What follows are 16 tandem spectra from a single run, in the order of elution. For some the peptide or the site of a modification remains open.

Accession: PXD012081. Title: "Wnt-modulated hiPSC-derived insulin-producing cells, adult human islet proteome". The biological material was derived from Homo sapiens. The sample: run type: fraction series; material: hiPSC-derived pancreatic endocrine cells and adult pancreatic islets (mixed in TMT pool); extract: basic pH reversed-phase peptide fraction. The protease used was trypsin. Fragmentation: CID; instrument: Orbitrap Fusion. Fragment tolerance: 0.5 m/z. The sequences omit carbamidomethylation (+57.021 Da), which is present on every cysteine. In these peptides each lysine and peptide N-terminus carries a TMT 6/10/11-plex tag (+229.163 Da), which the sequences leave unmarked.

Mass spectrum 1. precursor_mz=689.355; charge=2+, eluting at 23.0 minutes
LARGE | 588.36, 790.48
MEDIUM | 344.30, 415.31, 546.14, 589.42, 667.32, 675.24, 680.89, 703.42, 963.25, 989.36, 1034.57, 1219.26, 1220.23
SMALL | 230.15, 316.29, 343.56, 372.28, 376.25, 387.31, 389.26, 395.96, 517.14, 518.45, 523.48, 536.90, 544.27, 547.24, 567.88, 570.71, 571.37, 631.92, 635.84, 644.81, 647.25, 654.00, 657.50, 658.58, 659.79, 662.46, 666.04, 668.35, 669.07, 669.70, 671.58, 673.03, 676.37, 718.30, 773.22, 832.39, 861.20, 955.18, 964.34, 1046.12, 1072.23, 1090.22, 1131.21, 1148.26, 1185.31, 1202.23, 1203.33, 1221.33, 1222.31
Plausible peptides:
  NAMEDAQTLR 0.99
Explained intensity: 61%
Cleavages seen: 7 of 9
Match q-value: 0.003
Termini: one end was not made by the enzyme
Interpreted peaks: 316.29 -> a1+, 344.30 -> b1+, 387.31 -> a2+, 415.31 -> b2+, 546.14 -> b3+, 547.24 -> b3+ 13C, 588.36 -> y5+, 589.42 -> y5+ 13C, 647.25 -> a4+, 675.24 -> b4+, 676.37 -> b4+ 13C, 703.42 -> y6+, 773.22 -> b5-NH3+, 790.48 -> b5+, 832.39 -> y7+, 861.20 -> b6+, 963.25 -> y8+, 964.34 -> y8+ 13C, 989.36 -> b7+, 1034.57 -> y9+

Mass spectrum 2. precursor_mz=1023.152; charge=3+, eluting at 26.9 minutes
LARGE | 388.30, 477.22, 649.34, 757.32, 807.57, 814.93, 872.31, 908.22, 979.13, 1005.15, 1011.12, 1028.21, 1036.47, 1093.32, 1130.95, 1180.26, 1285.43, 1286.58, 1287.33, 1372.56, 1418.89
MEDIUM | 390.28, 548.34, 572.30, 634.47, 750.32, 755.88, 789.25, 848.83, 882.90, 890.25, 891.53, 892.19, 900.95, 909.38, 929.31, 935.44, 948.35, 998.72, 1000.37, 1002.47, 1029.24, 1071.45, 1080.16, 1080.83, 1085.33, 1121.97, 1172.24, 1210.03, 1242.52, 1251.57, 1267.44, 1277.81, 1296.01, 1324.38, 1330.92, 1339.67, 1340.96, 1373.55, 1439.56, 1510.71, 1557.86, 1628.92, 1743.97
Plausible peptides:
  SAPSGQN(deam)GVGSLSGQADGSSGGATGTTASGTGR 0.90
Explained intensity: 82%
Cleavages seen: 24 of 32
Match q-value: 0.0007
Interpreted peaks: 388.30 -> b2+, 390.28 -> y4+, 477.22 -> y5+, 548.34 -> y6+, 572.30 -> b4+, 634.47 -> y15++, 649.34 -> y7+, 750.32 -> y8+, 755.88 -> y18++, 757.32 -> b6+, 789.25 -> y9-H2O+, 807.57 -> y9+, 814.93 -> b16++, 848.83 -> y20++, 872.31 -> b7+ or b17++, 882.90 -> y21-H2O++, 890.25 -> y10-H2O+, 892.19 -> y21++ or b18-H2O++, 900.95 -> b18++, 908.22 -> y10+, 909.38 -> y10+ 13C, 929.31 -> b8+, 935.44 -> b19-H2O++, 948.35 -> y22++, 979.13 -> y11+ or b20-H2O++, 1000.37 -> a9+, 1028.21 -> b9+, 1029.24 -> b9+ 13C, 1036.47 -> y12+, 1071.45 -> b23-H2O++, 1080.83 -> b23++, 1085.33 -> b10+, 1093.32 -> y13+, 1121.97 -> b24-H2O++, 1130.95 -> b24++, 1172.24 -> b11+, 1180.26 -> y14+, 1210.03 -> b26++, 1251.57 -> b27-H2O++, 1267.44 -> y15+, 1285.43 -> b12+, 1286.58 -> b12+ 13C, 1296.01 -> b28++, 1324.38 -> y16+, 1339.67 -> b29++, 1340.96 -> y31++, 1372.56 -> b13+, 1373.55 -> b13+ 13C, 1418.89 -> b31++, 1439.56 -> y17+, 1510.71 -> y18+, 1557.86 -> b15+, 1628.92 -> b16+

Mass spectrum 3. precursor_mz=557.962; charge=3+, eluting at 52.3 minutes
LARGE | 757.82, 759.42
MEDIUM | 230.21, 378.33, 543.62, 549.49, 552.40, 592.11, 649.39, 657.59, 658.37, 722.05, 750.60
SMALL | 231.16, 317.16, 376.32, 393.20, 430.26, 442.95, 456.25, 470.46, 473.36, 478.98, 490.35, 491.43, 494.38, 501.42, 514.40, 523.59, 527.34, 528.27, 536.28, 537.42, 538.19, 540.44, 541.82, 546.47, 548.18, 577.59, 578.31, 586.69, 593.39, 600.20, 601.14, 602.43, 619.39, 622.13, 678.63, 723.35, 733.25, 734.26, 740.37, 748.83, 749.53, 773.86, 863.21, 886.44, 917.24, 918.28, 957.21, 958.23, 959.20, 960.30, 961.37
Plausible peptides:
  SLATWENENK + a sodium ion in place of a proton (+21.982 Da) (site open) 0.40
  something else 0.60
Interpreted peaks: 376.32 -> y1+, 430.26 -> b2+, 470.46 -> b6++, 490.35 -> y2+, 491.43 -> y2+ 13C, 501.42 -> b3+, 552.40 -> p-H2O+++, 592.11 -> b8++, 678.63 -> y9++

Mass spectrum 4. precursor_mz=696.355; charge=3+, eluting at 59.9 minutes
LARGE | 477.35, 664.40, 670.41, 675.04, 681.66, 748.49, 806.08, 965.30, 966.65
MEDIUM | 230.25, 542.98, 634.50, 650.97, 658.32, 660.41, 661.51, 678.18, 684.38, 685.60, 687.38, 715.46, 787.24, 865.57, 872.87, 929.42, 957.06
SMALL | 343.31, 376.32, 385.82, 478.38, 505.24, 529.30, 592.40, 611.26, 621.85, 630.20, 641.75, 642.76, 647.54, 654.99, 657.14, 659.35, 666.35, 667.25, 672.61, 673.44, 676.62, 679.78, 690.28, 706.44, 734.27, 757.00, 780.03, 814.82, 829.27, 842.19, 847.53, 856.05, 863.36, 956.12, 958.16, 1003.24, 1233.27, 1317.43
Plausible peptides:
  LSVEESEAAGDGVDTK with a sodium ion in place of a proton (+21.982 Da); the site is not settled 0.90
Interpreted peaks: 343.31 -> b1+, 376.32 -> y1+, 477.35 -> y2+, 478.38 -> y2+ 13C, 529.30 -> b3+, 542.98 -> y9++, 592.40 -> y3+, 650.97 -> y11++, 658.32 -> b4+, 659.35 -> b4+ 13C, 661.51 -> b11-H2O++, 670.41 -> b11++, 715.46 -> y12++, 748.49 -> y5+ or b13++, 780.03 -> y13++, 787.24 -> b5+, 806.08 -> b14++, 829.27 -> y14++, 847.53 -> b15-H2O++, 872.87 -> y15++

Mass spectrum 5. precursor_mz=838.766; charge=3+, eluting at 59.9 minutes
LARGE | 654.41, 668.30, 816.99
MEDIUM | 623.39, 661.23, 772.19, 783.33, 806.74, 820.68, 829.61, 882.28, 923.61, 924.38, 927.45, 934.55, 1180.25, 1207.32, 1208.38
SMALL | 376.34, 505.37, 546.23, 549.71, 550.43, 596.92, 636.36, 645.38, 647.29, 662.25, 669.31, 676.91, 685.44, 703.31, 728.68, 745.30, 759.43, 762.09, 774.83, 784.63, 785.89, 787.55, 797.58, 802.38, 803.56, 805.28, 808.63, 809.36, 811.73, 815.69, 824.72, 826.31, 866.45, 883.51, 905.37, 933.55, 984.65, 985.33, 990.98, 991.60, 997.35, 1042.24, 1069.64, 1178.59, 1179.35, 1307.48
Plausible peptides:
  GGSDDSSKDPIDVN(deam)YEK 0.95
Explained intensity: 53%
Cleavages seen: 10 of 16
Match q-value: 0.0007
Interpreted peaks: 376.34 -> y1+, 505.37 -> y2+, 546.23 -> b4+, 596.92 -> b8++, 654.41 -> b9++, 661.23 -> b5+, 662.25 -> b5+ 13C, 668.30 -> y3+, 669.31 -> y3+ 13C, 759.43 -> b11++, 783.33 -> y4+, 816.99 -> b12++, 866.45 -> b13++, 882.28 -> y5+, 924.38 -> b14++, 927.45 -> y12++, 997.35 -> y6+, 1307.48 -> b9+

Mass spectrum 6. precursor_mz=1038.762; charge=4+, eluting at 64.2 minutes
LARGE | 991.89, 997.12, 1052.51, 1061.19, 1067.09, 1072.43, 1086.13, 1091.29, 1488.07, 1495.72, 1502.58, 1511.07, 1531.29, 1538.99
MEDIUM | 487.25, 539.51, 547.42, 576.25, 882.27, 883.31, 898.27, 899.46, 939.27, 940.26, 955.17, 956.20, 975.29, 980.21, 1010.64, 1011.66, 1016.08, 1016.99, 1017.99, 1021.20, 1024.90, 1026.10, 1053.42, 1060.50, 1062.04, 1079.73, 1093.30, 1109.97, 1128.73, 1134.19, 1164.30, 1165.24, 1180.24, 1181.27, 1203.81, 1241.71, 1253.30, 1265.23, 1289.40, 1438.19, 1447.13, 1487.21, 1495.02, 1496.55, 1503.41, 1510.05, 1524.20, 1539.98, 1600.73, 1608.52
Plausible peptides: unassigned

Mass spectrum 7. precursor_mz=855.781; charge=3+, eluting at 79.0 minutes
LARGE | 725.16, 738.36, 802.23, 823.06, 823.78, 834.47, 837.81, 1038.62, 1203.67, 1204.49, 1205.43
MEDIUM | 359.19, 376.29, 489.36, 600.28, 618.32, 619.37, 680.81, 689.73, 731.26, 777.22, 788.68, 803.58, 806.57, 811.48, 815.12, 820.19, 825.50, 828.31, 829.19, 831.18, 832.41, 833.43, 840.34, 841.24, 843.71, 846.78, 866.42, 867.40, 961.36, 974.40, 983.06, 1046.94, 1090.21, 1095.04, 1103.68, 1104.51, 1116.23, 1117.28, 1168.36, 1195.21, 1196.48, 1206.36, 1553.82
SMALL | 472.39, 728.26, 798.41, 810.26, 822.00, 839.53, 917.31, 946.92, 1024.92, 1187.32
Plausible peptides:
  EIQQQMESRDEETLELK isolated at M+1 0.99
Explained intensity: 38%
Cleavages seen: 13 of 16
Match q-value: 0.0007
Interpreted peaks: 359.19 -> b1+, 376.29 -> y1+, 489.36 -> y2+, 600.28 -> b3+, 618.32 -> y3+, 725.16 -> y10++, 728.26 -> b4+, 731.26 -> y4+, 802.23 -> b11++, 832.41 -> y5+, 833.43 -> y5+ 13C, 839.53 -> b5-NH3+, 917.31 -> b13++, 961.36 -> y6+, 983.06 -> y14++, 1038.62 -> b15++, 1046.94 -> y15++, 1103.68 -> y16++, 1203.67 -> b8+, 1205.43 -> y8+, 1206.36 -> y8+ 13C

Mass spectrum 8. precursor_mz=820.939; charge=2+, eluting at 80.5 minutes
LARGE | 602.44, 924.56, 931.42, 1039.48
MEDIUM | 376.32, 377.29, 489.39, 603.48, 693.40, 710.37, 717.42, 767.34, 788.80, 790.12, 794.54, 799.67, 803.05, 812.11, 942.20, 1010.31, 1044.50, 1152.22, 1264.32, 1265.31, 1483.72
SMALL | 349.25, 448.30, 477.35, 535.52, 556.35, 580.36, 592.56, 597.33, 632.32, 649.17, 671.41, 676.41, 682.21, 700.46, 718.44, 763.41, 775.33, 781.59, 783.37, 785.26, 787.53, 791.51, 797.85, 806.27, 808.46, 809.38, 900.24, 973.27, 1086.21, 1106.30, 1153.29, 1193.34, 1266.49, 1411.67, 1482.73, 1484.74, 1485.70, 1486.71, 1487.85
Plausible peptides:
  FASGGCDN(deam)LIK 0.99
Explained intensity: 47%
Cleavages seen: 7 of 10
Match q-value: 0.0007
Interpreted peaks: 349.25 -> a1+, 376.32 -> y1+, 448.30 -> b2+, 489.39 -> y2+, 597.33 -> y9++, 602.44 -> y3+, 603.48 -> y3+ 13C, 649.17 -> b5+, 700.46 -> y4-NH3+, 717.42 -> y4+, 718.44 -> y4+ 13C, 791.51 -> b6-H2O+, 809.38 -> b6+, 812.11 -> p-H2O++, 924.56 -> b7+, 1039.48 -> b8+

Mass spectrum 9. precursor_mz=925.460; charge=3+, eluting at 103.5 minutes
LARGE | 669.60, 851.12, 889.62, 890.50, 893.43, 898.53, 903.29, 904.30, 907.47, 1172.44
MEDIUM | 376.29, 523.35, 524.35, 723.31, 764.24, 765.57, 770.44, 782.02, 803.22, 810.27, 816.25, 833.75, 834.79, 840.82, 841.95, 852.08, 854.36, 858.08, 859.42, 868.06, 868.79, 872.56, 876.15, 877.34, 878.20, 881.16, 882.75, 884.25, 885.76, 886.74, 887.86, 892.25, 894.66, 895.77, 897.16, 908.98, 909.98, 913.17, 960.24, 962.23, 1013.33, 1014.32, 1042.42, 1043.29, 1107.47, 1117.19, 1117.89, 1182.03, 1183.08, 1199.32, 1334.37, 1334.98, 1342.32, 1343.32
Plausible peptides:
  SCSEASPSM(ox)CPVQSVPTTVFK isolated at M+1 0.75
  SCSEASP(ox)SMCPVQSVPTTVFK isolated at M+1 0.15
These differ only in where the modification sits.
Interpreted peaks, assuming the first: 523.35 -> y2+, 524.35 -> y2+ 13C, 723.31 -> y4+, 764.24 -> b5+, 833.75 -> b13++, 851.12 -> b6+, 852.08 -> b6+ 13C, 877.34 -> b14++, 904.30 -> y6-NH3+ or y14-H2O++, 913.17 -> y14++, 962.23 -> y15++, 1107.47 -> y8+, 1199.32 -> b20++, 1342.32 -> b10+, 1343.32 -> b10+ 13C

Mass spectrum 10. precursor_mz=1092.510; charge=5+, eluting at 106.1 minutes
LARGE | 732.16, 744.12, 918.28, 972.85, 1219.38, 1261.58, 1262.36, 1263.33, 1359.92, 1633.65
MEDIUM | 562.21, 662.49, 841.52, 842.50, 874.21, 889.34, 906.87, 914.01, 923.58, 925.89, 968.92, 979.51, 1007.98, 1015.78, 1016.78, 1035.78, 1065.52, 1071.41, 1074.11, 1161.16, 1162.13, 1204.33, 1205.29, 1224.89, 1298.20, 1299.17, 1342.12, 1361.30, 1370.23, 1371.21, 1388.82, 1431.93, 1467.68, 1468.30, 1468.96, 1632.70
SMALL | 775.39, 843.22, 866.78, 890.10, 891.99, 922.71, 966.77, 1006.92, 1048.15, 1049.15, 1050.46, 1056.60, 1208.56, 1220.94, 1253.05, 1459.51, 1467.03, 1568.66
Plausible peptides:
  CQLGYKDYPTCVSCGCN(deam)PVGSASDEPCTGPCVCKENVEGK isolated at M+1 0.40
  CQLGYKDYPTCVSCGCNPVGSASDEPCTGPCVCKEN(deam)VEGK isolated at M+1 0.35
  CQLGYKDYPTCVSCGCNPVGSASDEPCTGPCVCKENVEGK isolated at M+2 0.10
  something else 0.15
Either deamidation, or the instrument picked a heavier isotope.
Interpreted peaks, assuming the first: 562.21 -> y3+, 662.49 -> b7++, 744.12 -> b8++, 775.39 -> y5+, 843.22 -> b10++, 914.01 -> y21+++ or b11-H2O++, 918.28 -> y12++, 972.85 -> b12++, 979.51 -> y23+++, 1208.56 -> b6+, 1219.38 -> y17++, 1261.58 -> y7+, 1262.36 -> b17++, 1298.20 -> y19++, 1342.12 -> y20++, 1361.30 -> y21-H2O++, 1370.23 -> y21++, 1388.82 -> b20++, 1467.68 -> b22++, 1568.66 -> b24++, 1633.65 -> b25++

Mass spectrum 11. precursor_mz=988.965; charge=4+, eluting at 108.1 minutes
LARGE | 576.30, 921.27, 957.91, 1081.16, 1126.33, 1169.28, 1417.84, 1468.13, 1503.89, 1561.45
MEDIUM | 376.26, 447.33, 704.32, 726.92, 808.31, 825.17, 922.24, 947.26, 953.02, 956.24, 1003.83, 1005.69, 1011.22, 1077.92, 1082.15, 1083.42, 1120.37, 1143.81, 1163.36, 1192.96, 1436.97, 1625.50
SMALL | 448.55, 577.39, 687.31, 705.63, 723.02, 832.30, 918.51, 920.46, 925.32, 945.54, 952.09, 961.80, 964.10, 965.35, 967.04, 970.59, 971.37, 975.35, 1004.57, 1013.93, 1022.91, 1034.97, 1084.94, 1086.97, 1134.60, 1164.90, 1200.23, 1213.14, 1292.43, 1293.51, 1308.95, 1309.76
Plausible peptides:
  N(deam)GEDYICPNCTILQVQDETHSETADQQEAK 0.50
  NGEDYICPN(deam)CTILQVQDETHSETADQQEAK 0.35
These differ only in where the modification sits.
Interpreted peaks, assuming the first: 376.26 -> y1+, 447.33 -> y2+, 576.30 -> y3+, 577.39 -> y3+ 13C, 687.31 -> y4-NH3+, 704.32 -> y4+, 832.30 -> y5+, 947.26 -> y6+, 957.91 -> y23+++, 1004.57 -> b15++, 1011.22 -> y24+++, 1013.93 -> y16-H2O++, 1022.91 -> y16++, 1077.92 -> y17-H2O++, 1086.97 -> y17++, 1126.33 -> b17++, 1134.60 -> y18-H2O++, 1143.81 -> y18++, 1200.23 -> y19++, 1417.84 -> b22++, 1468.13 -> b23++, 1503.89 -> b24++, 1561.45 -> b25++, 1625.50 -> b26++

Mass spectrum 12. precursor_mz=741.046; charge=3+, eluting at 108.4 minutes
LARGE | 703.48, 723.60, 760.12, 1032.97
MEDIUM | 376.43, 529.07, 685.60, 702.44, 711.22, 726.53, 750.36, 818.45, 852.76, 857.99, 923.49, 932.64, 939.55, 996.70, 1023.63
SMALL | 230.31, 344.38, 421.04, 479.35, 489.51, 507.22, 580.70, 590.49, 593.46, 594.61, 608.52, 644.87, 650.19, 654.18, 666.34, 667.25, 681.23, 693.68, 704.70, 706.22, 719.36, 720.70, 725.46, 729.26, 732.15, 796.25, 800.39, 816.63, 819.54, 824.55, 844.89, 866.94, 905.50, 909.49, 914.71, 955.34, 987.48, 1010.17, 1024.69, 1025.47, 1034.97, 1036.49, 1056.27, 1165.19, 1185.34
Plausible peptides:
  NYTDEAIETDDLTIK with a sodium ion in place of a proton (+21.982 Da); the site is not settled 0.90
Interpreted peaks: 344.38 -> b1+, 376.43 -> y1+, 479.35 -> a2+, 489.51 -> y2+, 507.22 -> b2+, 529.07 -> y7++, 590.49 -> y3+, 593.46 -> y8++, 608.52 -> b3+, 650.19 -> y9++, 685.60 -> y10++ or y4-H2O+, 702.44 -> b10++, 703.48 -> y4+, 723.60 -> b4+, 750.36 -> y11++, 760.12 -> b11++, 816.63 -> b12++, 818.45 -> y5+, 819.54 -> y5+ 13C, 857.99 -> y13++ or b13-H2O++, 866.94 -> b13++, 905.50 -> b6-H2O+, 923.49 -> b6+ or b14++, 939.55 -> y14++, 1036.49 -> b7+

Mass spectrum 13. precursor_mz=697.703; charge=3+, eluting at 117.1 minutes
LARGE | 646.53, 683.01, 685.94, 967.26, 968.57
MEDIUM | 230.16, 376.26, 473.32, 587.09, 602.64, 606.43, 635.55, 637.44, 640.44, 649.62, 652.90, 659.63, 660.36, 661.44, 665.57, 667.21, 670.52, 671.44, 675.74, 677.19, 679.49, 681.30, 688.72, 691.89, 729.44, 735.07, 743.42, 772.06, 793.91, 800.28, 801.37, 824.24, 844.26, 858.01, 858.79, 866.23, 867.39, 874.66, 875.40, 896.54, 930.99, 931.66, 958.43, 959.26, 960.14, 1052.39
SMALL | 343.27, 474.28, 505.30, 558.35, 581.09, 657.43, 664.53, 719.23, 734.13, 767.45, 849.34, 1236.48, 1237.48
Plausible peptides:
  LTNLEGIYNSETEK and a sodium ion in place of a proton (+21.982 Da), position not fixed by the fragments 0.90
Interpreted peaks: 343.27 -> b1+, 376.26 -> y1+, 505.30 -> y2+, 558.35 -> b3+, 606.43 -> y3+, 637.44 -> y9-H2O++, 646.53 -> y9++, 671.44 -> b4+, 691.89 -> p-H2O+++, 743.42 -> b11++, 767.45 -> y11++, 793.91 -> b12++, 849.34 -> b13-H2O++, 875.40 -> y13++, 958.43 -> y6+, 959.26 -> y6+ 13C

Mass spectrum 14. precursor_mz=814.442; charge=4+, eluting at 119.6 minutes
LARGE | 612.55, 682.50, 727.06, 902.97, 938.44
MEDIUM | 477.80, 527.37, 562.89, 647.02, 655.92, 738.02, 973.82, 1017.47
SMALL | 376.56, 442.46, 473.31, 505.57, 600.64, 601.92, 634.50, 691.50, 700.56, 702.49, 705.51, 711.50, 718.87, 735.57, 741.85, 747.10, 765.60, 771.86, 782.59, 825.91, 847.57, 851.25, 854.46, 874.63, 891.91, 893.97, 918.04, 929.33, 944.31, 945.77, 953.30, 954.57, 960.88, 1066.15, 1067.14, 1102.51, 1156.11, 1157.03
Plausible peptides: unassigned

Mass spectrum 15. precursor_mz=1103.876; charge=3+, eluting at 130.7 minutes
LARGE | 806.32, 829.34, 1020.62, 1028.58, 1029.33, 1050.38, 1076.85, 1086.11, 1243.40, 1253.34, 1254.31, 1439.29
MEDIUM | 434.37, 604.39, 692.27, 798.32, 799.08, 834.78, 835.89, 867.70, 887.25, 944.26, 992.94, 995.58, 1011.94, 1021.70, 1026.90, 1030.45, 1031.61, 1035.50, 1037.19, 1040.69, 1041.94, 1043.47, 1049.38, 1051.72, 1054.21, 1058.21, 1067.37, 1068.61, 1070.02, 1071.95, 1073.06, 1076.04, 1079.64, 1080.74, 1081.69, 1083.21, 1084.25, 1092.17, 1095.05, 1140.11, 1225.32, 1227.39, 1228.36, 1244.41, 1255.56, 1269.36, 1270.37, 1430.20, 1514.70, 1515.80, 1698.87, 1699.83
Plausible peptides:
  GFP(ox)GPP(ox)GPDGLP(ox)GSMGP(ox)P(ox)GTPSVDHGFLVTR 0.25
  GFP(ox)GPPGP(ox)DGLP(ox)GSMGPP(ox)GTP(ox)SVDHGFLVTR 0.05
  something else 0.70
These differ only in where the modification sits.
Interpreted peaks, assuming the first: 692.27 -> y6+, 806.32 -> y15++, 829.34 -> y7+, 834.78 -> y16++, 944.26 -> y8+, 1029.33 -> y20++, 1043.47 -> y9+, 1083.21 -> b9+, 1084.25 -> b9+ 13C, 1227.39 -> y11+, 1253.34 -> b11+, 1254.31 -> b11+ 13C

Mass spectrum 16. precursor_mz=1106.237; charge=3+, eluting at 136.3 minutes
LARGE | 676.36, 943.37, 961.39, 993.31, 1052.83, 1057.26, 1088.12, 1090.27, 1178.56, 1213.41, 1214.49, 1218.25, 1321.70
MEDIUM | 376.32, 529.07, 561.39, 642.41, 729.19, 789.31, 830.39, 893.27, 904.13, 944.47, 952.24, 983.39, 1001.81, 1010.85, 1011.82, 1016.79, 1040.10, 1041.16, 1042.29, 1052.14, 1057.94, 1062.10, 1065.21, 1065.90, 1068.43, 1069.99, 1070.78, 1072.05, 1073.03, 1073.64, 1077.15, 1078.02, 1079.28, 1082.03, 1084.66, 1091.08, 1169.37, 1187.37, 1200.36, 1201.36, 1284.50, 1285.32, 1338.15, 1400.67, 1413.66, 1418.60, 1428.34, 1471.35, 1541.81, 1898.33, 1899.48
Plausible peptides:
  NGQLSTINGVAEQDELSLQEGDLN(deam)GQK 0.98
Explained intensity: 67%
Cleavages seen: 21 of 26
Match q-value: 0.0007
Interpreted peaks: 376.32 -> y1+, 529.07 -> b3+, 561.39 -> y3+, 642.41 -> b4+, 676.36 -> y4+, 729.19 -> b5+, 789.31 -> y5+, 830.39 -> b6+, 893.27 -> b15++, 904.13 -> y6+, 943.37 -> b7+, 944.47 -> b7+ 13C, 952.24 -> y15++, 961.39 -> y7+, 993.31 -> b17++, 1016.79 -> y16++, 1041.16 -> b18-H2O++, 1052.83 -> y17++, 1057.26 -> b8+, 1090.27 -> y8+, 1091.08 -> y8+ 13C, 1169.37 -> b20-H2O++, 1178.56 -> b20++, 1187.37 -> y20++, 1201.36 -> y9-NH3+, 1213.41 -> b10+, 1214.49 -> b10+ 13C, 1218.25 -> y9+, 1284.50 -> b11+, 1285.32 -> b11+ 13C, 1338.15 -> y23++, 1400.67 -> y11-H2O+, 1413.66 -> b12+, 1418.60 -> y11+, 1471.35 -> b26++, 1541.81 -> b13+